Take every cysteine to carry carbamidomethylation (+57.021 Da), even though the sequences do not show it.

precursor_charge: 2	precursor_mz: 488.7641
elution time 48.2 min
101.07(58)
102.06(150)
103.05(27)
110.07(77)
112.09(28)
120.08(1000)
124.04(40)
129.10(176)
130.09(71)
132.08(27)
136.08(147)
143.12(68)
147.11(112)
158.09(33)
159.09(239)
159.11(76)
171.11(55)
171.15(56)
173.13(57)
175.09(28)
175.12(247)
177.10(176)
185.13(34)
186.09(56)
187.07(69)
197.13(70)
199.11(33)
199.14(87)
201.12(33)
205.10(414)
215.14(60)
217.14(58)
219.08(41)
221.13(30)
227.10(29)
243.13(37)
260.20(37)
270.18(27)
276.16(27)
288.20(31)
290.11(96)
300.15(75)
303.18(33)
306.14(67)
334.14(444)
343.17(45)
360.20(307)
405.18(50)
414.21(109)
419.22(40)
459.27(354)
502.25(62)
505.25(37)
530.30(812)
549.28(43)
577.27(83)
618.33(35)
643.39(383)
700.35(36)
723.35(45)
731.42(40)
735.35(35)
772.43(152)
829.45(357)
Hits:
  FGEIAVGQR, 99%
Modifications: none
Calculated monoisotopic mass: 975.5138 Da
Error: -0.1 ppm
Share of listed intensity explained: 70%
Bond coverage: 8 of 8
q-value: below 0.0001
Protein: PPIase cyclophilin-type domain-containing protein (Mp_6g17300, A0AAF6BSZ6)
Residues: 132-140
Precursor neutral mass: 975.514 Da
Stretches of unproven order: none
Identified fragments: 175.12 (y1 +R), 303.18 (y2 +Q), 360.20 (y3 +G), 459.27 (y4 +V), 530.30 (y5 +A), 643.39 (y6 +I), 772.43 (y7 +E), 829.45 (y8 +G), 205.10 (b2 +FG), 334.14 (b3 +E), 158.09 (y1-NH3), 343.17 (y3-NH3), 177.10 (a2), 306.14 (a3), 143.12 (internal AV-CO), 171.11 (internal AV), 185.13 (internal IA), 186.09 (internal GQ), 187.07 (internal GE), 215.14 (internal EI-CO), 243.13 (internal EI), 300.15 (internal GEI), 101.07 (imm Q), 102.06 (imm E), 112.09 (imm R-NH3), 120.08 (imm F)

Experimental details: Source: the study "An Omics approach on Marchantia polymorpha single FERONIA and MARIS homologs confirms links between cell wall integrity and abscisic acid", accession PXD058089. Material from Marchantia polymorpha was analysed. Conditions of this sample: run type: fraction series; material: thallus with rhizoids; pooled conditions: Tak-1, Tak-2, Mpfer-1, Mpmri-1; extract: strong cation exchange fractionation; fraction: SCX fraction 8. The protease here was trypsin. MS2 spectra: HCD, acquired on Q Exactive Plus.